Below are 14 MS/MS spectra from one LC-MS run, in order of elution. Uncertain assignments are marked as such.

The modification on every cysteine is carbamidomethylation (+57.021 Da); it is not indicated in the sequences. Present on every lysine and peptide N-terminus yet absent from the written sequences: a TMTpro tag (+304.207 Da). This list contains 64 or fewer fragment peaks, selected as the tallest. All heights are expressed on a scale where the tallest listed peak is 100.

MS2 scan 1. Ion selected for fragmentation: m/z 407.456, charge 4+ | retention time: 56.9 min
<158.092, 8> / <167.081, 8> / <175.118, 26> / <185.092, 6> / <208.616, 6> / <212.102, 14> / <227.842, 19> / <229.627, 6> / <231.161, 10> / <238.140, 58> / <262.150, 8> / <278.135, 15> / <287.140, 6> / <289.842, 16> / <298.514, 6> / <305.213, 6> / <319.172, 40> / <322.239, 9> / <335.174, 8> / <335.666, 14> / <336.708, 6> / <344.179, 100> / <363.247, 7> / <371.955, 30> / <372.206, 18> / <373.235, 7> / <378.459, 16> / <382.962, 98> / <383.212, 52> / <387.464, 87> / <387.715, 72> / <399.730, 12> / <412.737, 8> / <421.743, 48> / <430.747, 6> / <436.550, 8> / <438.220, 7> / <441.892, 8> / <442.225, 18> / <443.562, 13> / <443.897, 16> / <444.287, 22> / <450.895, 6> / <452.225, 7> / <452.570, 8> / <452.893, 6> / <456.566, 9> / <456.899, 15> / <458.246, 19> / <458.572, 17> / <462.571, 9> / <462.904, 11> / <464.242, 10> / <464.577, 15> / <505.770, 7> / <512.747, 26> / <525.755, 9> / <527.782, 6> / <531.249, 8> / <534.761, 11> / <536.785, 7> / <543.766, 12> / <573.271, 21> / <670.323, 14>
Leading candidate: RPNTS[Phospho]PDRGSR - 90%; else RPNT[Phospho]SPDRGSR - 5%
These differ only in where the modification sits.
Assigned peaks, taking the likeliest candidate:
158.092  y1-NH3
175.118  y1
212.102  int. PN
229.627  y4-NH3++
231.161  b1++
238.140  y4++
262.150  y2
287.140  y5-NH3++
305.213  whole tag
319.172  y3
335.174  y6-H2O++
335.666  y6-NH3++
336.708  b3++
344.179  y6++
382.962  p-H3PO4++++
383.212  p-H3PO4++++ isotope
421.743  b5-H3PO4++
458.246  y4-NH3
527.782  b7-H3PO4++
534.761  y10-H3PO4++
573.271  y5-NH3
670.323  y6-NH3

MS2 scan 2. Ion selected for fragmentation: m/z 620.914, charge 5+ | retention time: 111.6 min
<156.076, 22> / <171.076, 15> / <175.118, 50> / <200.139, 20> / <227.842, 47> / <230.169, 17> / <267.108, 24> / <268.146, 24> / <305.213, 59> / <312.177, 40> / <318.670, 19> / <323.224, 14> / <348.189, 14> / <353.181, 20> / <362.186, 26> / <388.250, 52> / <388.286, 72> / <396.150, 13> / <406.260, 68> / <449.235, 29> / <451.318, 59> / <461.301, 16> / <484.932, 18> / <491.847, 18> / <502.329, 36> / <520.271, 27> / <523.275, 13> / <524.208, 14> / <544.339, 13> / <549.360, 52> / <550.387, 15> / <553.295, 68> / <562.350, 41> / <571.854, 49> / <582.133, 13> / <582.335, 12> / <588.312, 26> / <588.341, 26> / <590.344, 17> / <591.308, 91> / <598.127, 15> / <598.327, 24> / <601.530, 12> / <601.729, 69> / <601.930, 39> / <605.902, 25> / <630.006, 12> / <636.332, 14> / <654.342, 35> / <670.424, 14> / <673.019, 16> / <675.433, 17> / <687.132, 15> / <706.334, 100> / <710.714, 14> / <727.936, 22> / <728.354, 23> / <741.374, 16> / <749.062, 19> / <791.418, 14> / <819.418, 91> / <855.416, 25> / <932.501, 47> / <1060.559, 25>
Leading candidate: TM[Oxidation]TSNLEKS[Phospho]SQEQLLDAAHHR - 50%; else TM[Oxidation]TSNLEKSS[Phospho]QEQLLDAAHHR - 45%; else TM[Oxidation]TS[Phospho]NLEKSSQEQLLDAAHHR - 5%
These differ only in where the modification sits.
Assigned peaks, taking the likeliest candidate:
175.118  y1
305.213  whole tag
312.177  y2
406.260  b1
449.235  y3
520.271  y4
553.295  b2
590.344  b3-CH4SO
591.308  y5
636.332  b3-H2O
654.342  b3
675.433  int. LEK
706.334  y6
741.374  b4
791.418  b5-CH4SO
819.418  y7
855.416  b5
932.501  y8
1060.559  y9

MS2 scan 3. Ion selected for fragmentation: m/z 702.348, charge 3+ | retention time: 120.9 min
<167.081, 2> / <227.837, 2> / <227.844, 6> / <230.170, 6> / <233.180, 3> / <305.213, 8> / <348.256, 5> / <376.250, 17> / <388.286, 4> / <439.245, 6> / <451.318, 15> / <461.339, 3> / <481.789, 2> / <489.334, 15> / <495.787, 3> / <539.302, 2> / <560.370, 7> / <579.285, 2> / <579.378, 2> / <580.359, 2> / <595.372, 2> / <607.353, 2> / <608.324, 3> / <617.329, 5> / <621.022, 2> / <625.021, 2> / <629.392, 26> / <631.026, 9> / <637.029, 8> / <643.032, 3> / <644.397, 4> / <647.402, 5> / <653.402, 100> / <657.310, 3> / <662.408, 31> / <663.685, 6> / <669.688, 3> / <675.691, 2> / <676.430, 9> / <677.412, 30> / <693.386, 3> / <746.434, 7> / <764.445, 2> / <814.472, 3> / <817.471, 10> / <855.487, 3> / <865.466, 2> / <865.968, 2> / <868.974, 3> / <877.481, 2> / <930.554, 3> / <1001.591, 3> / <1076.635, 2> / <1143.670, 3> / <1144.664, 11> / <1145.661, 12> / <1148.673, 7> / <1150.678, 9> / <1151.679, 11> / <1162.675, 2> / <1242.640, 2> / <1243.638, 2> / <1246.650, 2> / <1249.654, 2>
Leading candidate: RYPSS[Phospho]ISSS[Phospho]PQK - 40%; else RYPS[Phospho]SISSS[Phospho]PQK - 15%; else RYPSS[Phospho]IS[Phospho]SSPQK - 15%; else RYPSS[Phospho]ISS[Phospho]SPQK - 10%
These differ only in where the modification sits.
Assigned peaks, taking the likeliest candidate:
305.213  whole tag
439.245  b5-H3PO4++
451.318  y1
495.787  b6-H3PO4++
539.302  b7-H3PO4++
579.285  b7-H2O++
579.378  y2
607.353  b2-NH3
669.688  p-H3PO4+++
676.430  y3
877.481  b5-H3PO4

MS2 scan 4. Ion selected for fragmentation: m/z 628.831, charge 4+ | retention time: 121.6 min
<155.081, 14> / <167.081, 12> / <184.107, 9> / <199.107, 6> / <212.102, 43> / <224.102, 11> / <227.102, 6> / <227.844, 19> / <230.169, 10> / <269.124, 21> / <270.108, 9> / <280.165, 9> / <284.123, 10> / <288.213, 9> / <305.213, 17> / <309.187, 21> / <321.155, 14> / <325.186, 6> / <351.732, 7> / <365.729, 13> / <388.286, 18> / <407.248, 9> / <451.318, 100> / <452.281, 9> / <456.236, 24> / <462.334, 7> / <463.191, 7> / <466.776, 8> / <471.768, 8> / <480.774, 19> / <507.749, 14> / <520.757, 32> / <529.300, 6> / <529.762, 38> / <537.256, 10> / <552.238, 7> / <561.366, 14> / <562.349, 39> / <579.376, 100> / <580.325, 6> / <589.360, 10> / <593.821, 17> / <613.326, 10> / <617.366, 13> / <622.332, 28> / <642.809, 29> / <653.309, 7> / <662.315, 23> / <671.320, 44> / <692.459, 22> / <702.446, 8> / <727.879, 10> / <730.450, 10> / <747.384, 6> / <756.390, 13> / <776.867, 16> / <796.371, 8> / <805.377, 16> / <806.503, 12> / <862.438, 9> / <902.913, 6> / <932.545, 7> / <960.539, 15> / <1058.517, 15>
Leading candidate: RSS[Phospho]ITEPEGPNGPNIQK - 65%; else RS[Phospho]SITEPEGPNGPNIQK - 35%
These differ only in where the modification sits.
Assigned peaks, taking the likeliest candidate:
155.081  int. GP
184.107  int. PN-CO
199.107  int. EP-CO
212.102  int. PN
227.102  int. EP
269.124  int. GPN
284.123  int. PEG
305.213  whole tag
309.187  b3-H3PO4++
325.186  int. PNI
365.729  b4-H3PO4++
451.318  y1
452.281  y5++
456.236  b5-H2O++
480.774  b6-H3PO4++
520.757  b6-H2O++
529.300  b7-H3PO4++
529.762  b6++
552.238  int. PEGPNG
561.366  y2-H2O
562.349  y2-NH3
579.376  y2
593.821  b8-H3PO4++
617.366  b3-H3PO4
622.332  b9-H3PO4++
642.809  b8++
662.315  b9-H2O++
671.320  b9++
692.459  y3
727.879  b11-H3PO4++
730.450  b4-H3PO4
756.390  b12-H3PO4++
776.867  b11++
796.371  b12-H2O++
805.377  b12++
806.503  y4
960.539  b6-H3PO4
1058.517  b6

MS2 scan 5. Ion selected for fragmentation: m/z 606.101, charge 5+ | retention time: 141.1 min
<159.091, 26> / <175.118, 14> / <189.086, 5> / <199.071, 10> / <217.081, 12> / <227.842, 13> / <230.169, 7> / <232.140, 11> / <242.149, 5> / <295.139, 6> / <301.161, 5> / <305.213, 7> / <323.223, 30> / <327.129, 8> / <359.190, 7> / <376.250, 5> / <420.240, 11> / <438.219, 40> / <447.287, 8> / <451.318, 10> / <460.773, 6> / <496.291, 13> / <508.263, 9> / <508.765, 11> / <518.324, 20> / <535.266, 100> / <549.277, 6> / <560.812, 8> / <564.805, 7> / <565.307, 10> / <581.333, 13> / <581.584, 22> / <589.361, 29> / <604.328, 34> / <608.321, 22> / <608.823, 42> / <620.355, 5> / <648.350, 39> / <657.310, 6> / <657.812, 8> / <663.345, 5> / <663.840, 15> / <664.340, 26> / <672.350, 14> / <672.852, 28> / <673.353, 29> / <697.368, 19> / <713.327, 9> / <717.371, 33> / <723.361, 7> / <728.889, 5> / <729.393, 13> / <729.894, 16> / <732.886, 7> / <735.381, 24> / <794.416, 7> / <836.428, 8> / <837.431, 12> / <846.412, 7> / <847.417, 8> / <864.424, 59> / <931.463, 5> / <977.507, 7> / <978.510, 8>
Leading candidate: AAAAPGAS[Phospho]PSPGGDAAWSEAGPGPRPLAR - 65%; else AAAAPGASPS[Phospho]PGGDAAWSEAGPGPRPLAR - 20%
These differ only in where the modification sits.
Assigned peaks, taking the likeliest candidate:
159.091  W immonium
175.118  y1
305.213  whole tag
376.250  b1
447.287  b2
460.773  y9++
496.291  y10++
518.324  b3
560.812  y11++
589.361  b4
604.328  y12++
697.368  y13++
732.886  y14++
931.463  y19++

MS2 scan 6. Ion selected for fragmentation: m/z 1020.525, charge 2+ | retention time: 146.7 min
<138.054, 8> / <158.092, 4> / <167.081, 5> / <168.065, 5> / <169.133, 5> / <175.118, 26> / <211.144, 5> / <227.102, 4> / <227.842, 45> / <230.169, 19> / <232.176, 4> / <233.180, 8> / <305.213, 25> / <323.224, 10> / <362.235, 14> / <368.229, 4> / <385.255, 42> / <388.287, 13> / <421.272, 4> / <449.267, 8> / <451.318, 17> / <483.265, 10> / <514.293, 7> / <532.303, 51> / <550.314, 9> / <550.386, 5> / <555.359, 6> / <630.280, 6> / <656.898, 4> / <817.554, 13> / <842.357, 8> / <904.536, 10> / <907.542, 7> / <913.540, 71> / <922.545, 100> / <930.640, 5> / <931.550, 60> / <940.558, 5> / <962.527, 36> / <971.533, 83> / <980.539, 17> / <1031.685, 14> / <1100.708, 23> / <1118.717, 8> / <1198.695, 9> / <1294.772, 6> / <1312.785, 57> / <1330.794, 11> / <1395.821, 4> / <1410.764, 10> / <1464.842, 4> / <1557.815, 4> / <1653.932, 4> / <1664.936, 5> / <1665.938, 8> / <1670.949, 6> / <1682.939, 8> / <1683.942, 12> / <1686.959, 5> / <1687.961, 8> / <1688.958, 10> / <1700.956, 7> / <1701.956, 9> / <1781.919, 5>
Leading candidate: GST[Phospho]PDS[Phospho]TLKPLR - 98%
Assigned peaks:
158.092  y1-NH3
175.118  y1
305.213  whole tag
362.235  b1
368.229  y3-NH3
385.255  y3
421.272  a2
449.267  b2
532.303  b3-H3PO4
630.280  b3
656.898  y9-H3PO4++
817.554  y4
842.357  b5
930.640  y5
971.533  p-H3PO4++
1031.685  y6
1100.708  y7-H3PO4
1198.695  y7
1312.785  y9-H3PO4
1410.764  y9
1557.815  b9-H3PO4

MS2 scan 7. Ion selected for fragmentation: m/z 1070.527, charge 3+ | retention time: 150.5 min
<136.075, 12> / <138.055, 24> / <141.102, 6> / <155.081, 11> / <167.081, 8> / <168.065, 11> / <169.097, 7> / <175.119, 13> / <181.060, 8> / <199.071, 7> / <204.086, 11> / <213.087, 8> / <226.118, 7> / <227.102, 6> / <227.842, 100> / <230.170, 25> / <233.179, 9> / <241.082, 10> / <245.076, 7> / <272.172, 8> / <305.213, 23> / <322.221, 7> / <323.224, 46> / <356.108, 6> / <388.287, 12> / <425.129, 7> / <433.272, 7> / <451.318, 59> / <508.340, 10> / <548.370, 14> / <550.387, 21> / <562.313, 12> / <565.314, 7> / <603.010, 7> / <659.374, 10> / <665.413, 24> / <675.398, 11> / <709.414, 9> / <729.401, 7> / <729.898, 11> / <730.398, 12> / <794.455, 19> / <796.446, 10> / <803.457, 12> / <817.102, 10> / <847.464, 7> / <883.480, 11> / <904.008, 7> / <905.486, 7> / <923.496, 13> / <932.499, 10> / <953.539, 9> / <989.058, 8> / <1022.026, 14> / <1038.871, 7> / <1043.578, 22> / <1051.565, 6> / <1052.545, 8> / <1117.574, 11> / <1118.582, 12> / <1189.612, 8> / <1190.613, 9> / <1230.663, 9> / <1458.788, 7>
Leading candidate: QEIQEGQINIAM[Oxidation]ASASS[Phospho]PASSGGSGK - 60%; else QEIQEGQINIAM[Oxidation]AS[Phospho]ASSPASSGGSGK - 20%; else QEIQEGQINIAM[Oxidation]ASAS[Phospho]SPASSGGSGK - 20%
These differ only in where the modification sits.
Assigned peaks, taking the likeliest candidate:
305.213  whole tag
433.272  b1
451.318  y1
508.340  y2
562.313  b2
675.398  b3
709.414  y5
796.446  y6
803.457  b4
883.480  y7
932.499  b5
1051.565  y9
1117.574  b7
1118.582  b7 isotope
1230.663  b8

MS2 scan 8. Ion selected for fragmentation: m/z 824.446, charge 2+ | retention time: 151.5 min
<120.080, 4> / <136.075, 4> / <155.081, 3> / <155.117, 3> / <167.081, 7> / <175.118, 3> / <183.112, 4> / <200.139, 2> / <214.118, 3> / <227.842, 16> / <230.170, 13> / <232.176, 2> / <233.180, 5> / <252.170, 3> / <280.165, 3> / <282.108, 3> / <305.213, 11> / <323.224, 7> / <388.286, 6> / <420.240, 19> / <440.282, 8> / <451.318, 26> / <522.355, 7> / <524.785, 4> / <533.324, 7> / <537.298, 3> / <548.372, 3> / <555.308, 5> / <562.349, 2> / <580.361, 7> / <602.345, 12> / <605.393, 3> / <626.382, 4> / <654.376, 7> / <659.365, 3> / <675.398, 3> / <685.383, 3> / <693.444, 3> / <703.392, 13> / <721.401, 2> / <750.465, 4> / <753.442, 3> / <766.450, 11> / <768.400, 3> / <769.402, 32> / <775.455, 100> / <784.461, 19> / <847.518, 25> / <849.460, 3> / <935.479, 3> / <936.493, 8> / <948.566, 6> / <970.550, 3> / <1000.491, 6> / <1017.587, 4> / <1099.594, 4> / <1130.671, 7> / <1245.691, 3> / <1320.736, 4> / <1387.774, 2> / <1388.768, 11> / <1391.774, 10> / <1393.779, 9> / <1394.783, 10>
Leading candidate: DLS[Phospho]TPGLEK - 95%
Assigned peaks:
155.081  int. PG
305.213  whole tag
420.240  b1
451.318  y1
533.324  b2
562.349  y2-H2O
580.361  y2
602.345  b3-H3PO4
693.444  y3
703.392  b4-H3PO4
750.465  y4
775.455  p-H3PO4++
847.518  y5
948.566  y6
970.550  b7-H3PO4
1017.587  y7-H3PO4
1099.594  b8-H3PO4
1130.671  y8-H3PO4

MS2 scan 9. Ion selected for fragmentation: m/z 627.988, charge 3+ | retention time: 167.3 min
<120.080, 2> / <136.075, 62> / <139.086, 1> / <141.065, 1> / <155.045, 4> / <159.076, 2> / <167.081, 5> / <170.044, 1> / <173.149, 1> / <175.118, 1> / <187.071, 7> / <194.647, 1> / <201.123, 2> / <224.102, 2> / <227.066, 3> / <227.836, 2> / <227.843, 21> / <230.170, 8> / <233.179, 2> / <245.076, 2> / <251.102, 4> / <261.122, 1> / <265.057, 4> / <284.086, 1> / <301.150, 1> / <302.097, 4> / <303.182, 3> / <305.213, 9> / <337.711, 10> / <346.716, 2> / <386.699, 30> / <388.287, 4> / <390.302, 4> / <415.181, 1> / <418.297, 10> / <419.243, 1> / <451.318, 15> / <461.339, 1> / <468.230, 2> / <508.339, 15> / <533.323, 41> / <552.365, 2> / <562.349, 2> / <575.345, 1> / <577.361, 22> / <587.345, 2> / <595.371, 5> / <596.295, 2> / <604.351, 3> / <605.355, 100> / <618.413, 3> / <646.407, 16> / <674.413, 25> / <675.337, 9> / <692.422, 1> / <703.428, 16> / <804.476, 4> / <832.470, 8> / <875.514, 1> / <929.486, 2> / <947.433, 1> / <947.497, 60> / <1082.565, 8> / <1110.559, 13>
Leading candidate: LDLGEDYPS[Phospho]GK - 99%
Assigned peaks:
136.075  Y immonium
159.076  int. GE-CO
187.071  int. GE
227.066  int. ED-H2O
245.076  int. ED
261.122  int. YP
265.057  int. PS[Phospho]
284.086  int. GED-H2O
302.097  int. GED
305.213  whole tag
337.711  y4-H3PO4++
386.699  y4++
390.302  a1
415.181  int. DLGE
418.297  b1
419.243  y5-H3PO4++
451.318  y1
468.230  y5++
508.339  y2
533.323  b2
577.361  y3-H3PO4
618.413  a3
646.407  b3
674.413  y4-H3PO4
675.337  y3
703.428  b4
804.476  a5
832.470  b5
929.486  b6-H2O
947.497  b6
1082.565  a7
1110.559  b7

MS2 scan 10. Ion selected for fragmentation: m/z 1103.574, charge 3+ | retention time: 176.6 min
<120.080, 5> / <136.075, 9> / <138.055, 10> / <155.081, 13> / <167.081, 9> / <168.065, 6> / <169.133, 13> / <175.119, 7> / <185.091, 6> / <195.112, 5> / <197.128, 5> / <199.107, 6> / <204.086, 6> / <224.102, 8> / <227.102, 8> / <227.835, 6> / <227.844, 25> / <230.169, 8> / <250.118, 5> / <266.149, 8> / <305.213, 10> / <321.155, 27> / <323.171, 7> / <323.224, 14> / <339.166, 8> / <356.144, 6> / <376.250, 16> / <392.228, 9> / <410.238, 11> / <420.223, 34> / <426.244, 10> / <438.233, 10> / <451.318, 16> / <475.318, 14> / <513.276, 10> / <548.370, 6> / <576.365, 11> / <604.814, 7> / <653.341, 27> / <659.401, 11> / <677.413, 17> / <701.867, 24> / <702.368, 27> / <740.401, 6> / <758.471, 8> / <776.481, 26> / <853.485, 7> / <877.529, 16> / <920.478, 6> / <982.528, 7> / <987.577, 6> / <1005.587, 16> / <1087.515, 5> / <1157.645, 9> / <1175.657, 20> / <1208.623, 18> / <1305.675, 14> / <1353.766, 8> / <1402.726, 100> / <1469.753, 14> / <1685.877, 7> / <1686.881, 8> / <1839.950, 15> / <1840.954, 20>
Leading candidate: AVTTVTQST[Phospho]PVPGPSVPPPEELQVSPGPR - 65%; else AVTTVTQS[Phospho]TPVPGPSVPPPEELQVSPGPR - 30%
These differ only in where the modification sits.
Assigned peaks, taking the likeliest candidate:
155.081  int. PG
167.081  int. PS-H2O
169.133  int. PV-CO
175.119  y1
185.091  int. PS
195.112  int. PP
197.128  int. PV
199.107  int. PE-CO
227.102  int. PE
305.213  whole tag
339.166  int. PGPS
356.144  int. PEE
376.250  b1
426.244  y4
438.233  int. PGPSV
475.318  b2
513.276  y5
548.370  a3
576.365  b3
604.814  y11++
653.341  y12++
659.401  b4-H2O
677.413  b4
701.867  y13++
702.368  y13++ isotope
740.401  y7
758.471  b5-H2O
776.481  b5
853.485  y8
877.529  b6
920.478  y18++
982.528  y9
987.577  b7-H2O
1005.587  b7
1175.657  b9-H3PO4
1208.623  y11
1305.675  y12
1402.726  y13
1469.753  b11
1685.877  y16
1686.881  y16 isotope
1839.950  y18
1840.954  y18 isotope

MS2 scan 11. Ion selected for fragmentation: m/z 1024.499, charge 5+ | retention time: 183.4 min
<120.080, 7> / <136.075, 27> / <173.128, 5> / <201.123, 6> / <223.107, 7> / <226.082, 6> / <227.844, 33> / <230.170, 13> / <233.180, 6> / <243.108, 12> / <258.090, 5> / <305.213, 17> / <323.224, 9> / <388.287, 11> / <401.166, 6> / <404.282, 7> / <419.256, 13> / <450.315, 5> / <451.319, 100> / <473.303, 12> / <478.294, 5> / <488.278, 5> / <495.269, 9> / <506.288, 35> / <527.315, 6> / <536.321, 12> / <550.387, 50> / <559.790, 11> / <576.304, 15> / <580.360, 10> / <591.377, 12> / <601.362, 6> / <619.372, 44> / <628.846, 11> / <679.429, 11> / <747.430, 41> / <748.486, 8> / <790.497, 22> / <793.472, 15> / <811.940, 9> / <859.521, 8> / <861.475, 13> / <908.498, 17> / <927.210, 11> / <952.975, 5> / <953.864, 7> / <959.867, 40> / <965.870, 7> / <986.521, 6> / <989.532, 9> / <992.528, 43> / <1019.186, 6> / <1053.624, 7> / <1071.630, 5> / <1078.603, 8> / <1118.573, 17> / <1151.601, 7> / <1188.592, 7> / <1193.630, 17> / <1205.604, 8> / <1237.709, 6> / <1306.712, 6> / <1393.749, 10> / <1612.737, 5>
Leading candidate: NSIQNQESYEDGPCTITSNKNS[Phospho]DNNLLSLDGLDNEVK - 30%; else NSIQNQESYEDGPCTITS[Phospho]NKNSDNNLLSLDGLDNEVK - 30%; else NSIQNQESYEDGPCT[Phospho]ITSNKNSDNNLLSLDGLDNEVK - 15%; else NSIQNQESYEDGPCTIT[Phospho]SNKNSDNNLLSLDGLDNEVK - 15%
These differ only in where the modification sits.
Assigned peaks, taking the likeliest candidate:
136.075  Y immonium
173.128  int. SI-CO
201.123  int. SI
243.108  int. QN
258.090  int. PC
305.213  whole tag
401.166  int. DGLD
419.256  b1
451.319  y1
478.294  a2
488.278  b2-H2O
506.288  b2
550.387  y2
591.377  a3
601.362  b3-H2O
619.372  b3
679.429  y3
747.430  b4
793.472  y4
861.475  b5
908.498  y5
989.532  b6
1078.603  y7
1118.573  b7
1193.630  y8
1205.604  b8
1306.712  y9
1393.749  y10
1612.737  b11

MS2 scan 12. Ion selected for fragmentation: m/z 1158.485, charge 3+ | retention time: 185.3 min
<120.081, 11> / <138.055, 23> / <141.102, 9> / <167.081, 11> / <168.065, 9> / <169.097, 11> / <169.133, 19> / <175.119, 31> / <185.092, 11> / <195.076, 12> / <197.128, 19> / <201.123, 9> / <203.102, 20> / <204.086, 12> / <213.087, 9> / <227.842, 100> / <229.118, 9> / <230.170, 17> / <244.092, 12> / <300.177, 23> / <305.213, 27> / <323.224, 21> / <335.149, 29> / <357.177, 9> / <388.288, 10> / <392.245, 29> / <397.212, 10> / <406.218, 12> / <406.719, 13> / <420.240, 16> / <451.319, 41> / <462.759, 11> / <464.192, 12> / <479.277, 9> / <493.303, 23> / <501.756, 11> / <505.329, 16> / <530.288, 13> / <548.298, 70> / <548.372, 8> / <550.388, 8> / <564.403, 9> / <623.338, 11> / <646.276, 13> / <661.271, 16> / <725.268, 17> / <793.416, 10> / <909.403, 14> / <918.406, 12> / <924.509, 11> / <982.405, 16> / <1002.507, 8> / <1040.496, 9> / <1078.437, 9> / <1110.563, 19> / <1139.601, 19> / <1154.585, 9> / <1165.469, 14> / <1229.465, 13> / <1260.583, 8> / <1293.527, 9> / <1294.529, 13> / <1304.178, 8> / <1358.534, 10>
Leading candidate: SSS[Phospho]PPSLLDQLQM[Oxidation]GCDGASCGSLNM[Oxidation]ECR - 90%
Assigned peaks:
175.119  y1
244.092  int. DGA
305.213  whole tag
335.149  y2
357.177  int. LDQ
392.245  b1
464.192  y3
479.277  b2
548.298  b3-H3PO4
623.338  int. PPSLLD
646.276  b3
661.271  y5-CH4SO
725.268  y5
909.403  b6-H2O
918.406  y8-CH4SO
982.405  y8
1040.496  b7
1078.437  y9-CH4SO
1165.469  y10-CH4SO
1229.465  y10
1293.527  y12-CH4SO
1294.529  y12-CH4SO isotope

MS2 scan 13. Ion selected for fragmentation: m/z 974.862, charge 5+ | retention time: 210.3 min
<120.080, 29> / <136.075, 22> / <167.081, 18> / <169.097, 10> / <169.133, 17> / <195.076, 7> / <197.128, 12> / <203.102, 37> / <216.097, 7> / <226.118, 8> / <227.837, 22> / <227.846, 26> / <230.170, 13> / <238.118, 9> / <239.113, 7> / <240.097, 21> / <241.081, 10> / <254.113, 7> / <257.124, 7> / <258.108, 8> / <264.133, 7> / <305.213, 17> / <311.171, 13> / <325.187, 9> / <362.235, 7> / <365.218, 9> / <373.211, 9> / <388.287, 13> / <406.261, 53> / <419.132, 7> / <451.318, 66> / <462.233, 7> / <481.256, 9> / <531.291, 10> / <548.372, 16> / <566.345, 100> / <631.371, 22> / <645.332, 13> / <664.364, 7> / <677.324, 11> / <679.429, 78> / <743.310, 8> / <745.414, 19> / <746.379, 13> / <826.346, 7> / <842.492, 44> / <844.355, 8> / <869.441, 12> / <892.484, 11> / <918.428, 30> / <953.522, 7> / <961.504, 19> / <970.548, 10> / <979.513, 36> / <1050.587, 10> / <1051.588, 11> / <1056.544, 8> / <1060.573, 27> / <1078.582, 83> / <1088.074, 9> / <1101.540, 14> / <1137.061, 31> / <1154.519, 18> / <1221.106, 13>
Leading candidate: TPQNFSVPS[Phospho]PGPLNTPVNPSSVM[Oxidation]S[Phospho]PAGSSQAEEQQYLDK - 20%; else TPQNFSVPS[Phospho]PGPLNT[Phospho]PVNPSSVM[Oxidation]SPAGSSQAEEQQYLDK - 15%; else TPQNFSVPSPGPLNT[Phospho]PVNPSSVM[Oxidation]S[Phospho]PAGSSQAEEQQYLDK - 5%; else TPQNFSVPS[Phospho]PGPLNTPVNPSSVM[Oxidation]SPAGSS[Phospho]QAEEQQYLDK - 5%
These differ only in where the modification sits.
Assigned peaks, taking the likeliest candidate:
120.080  F immonium
136.075  Y immonium
169.097  int. PA
169.133  int. VP-CO
197.128  int. VP
216.097  int. NT
226.118  int. PQ
240.097  int. EQ-H2O
257.124  int. QQ
258.108  int. EQ
305.213  whole tag
311.171  int. PVN
325.187  int. PLN
365.218  int. PGPL
406.261  b1
419.132  int. PS[Phospho]PG
451.318  y1
566.345  y2
631.371  b3
679.429  y3
745.414  b4
842.492  y4
892.484  b5
953.522  y5-NH3
961.504  b6-H2O
970.548  y5
979.513  b6
1050.587  a7
1051.588  a7 isotope
1060.573  b7-H2O
1078.582  b7

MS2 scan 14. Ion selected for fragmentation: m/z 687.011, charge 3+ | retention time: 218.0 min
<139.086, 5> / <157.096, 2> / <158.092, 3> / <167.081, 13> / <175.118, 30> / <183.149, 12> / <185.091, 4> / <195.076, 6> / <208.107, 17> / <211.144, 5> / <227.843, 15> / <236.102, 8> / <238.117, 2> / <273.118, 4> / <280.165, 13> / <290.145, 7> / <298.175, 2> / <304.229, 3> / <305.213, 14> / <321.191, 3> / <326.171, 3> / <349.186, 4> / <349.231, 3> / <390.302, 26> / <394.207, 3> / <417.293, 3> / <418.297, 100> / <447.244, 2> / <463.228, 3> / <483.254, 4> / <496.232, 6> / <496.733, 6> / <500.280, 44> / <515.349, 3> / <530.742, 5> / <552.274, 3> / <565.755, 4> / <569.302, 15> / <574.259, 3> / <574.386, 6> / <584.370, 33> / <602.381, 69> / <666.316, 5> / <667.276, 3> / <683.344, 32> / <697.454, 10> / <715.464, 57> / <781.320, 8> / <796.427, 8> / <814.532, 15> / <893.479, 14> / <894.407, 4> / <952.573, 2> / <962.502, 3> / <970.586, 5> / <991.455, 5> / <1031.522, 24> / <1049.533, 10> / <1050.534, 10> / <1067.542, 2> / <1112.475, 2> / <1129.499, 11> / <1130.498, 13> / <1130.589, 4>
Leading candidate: IPSIVSS[Phospho]PLNS[Phospho]PLDR - 95%
Assigned peaks:
157.096  int. PS-CO
158.092  y1-NH3
167.081  int. PS-H2O
175.118  y1
183.149  int. PL-CO
185.091  int. PS
211.144  int. PL
273.118  y2-NH3
280.165  int. PSI-H2O
290.145  y2
298.175  int. PSI
305.213  whole tag
326.171  int. PLD
390.302  a1
418.297  b1
447.244  y8-H3PO4++
483.254  y4-NH3
496.232  y8++
496.733  y8++ isotope
500.280  y4
515.349  b2
530.742  y9-H3PO4++
569.302  y5-H3PO4
574.259  y10-H3PO4++
574.386  a3
584.370  b3-H2O
602.381  b3
667.276  y5
683.344  y6-H3PO4
697.454  b4-H2O
715.464  b4
781.320  y6
796.427  y7-H3PO4
814.532  b5
893.479  y8-H3PO4
894.407  y7
970.586  b7-H3PO4
991.455  y8

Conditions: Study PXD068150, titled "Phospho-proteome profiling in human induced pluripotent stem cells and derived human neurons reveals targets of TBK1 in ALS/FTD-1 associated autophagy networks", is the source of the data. Sampled organism(s): Homo sapiens. The study identifies TBK1 phosphorylation targets linked to ALS/FTD by comparing isogenic induced pluripotent stem cell lines with different TBK1 genotypes, both as proliferating stem cells and as induced excitatory neurons. Samples were multiplexed with TMTpro 18-plex labels and analysed by phosphoproteomics normalised to protein abundance. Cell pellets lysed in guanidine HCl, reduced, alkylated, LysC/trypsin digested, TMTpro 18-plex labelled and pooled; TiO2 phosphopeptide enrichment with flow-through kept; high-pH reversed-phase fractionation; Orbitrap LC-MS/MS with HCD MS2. Recorded for this sample: method: TMTpro 18-plex, Orbitrap HCD MS2. Enzymatic digestion was performed using trypsin. Dissociation method: HCD.